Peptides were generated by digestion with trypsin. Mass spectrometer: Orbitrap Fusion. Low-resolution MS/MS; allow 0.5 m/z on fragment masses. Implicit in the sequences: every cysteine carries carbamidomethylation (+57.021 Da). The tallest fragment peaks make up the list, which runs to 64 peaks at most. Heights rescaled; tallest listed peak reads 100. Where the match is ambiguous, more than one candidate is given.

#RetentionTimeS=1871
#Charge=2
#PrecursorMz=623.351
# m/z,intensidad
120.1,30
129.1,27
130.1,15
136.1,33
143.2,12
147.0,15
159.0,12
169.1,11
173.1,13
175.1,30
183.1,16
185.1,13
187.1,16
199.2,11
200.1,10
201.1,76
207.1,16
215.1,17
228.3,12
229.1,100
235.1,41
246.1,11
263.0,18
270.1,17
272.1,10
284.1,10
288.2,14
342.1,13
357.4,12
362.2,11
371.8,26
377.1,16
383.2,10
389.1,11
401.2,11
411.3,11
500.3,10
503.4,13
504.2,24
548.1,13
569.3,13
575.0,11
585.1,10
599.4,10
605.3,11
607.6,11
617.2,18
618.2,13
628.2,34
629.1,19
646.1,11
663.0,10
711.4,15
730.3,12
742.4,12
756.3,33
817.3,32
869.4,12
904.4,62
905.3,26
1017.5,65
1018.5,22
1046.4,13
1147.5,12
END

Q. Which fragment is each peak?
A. 147.0 (y1), 201.1 (a2), 229.1 (b2), 342.1 (b3), 389.1 (y3), 401.2 (a4), 504.2 (y4), 617.2 (y5), 730.3 (y6), 742.4 (b7), 817.3 (y7), 904.4 (y8), 905.3 (y8 13C), 1017.5 (y9), 1018.5 (y9 13C)

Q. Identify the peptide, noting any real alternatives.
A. VEISSILDELK [0.99]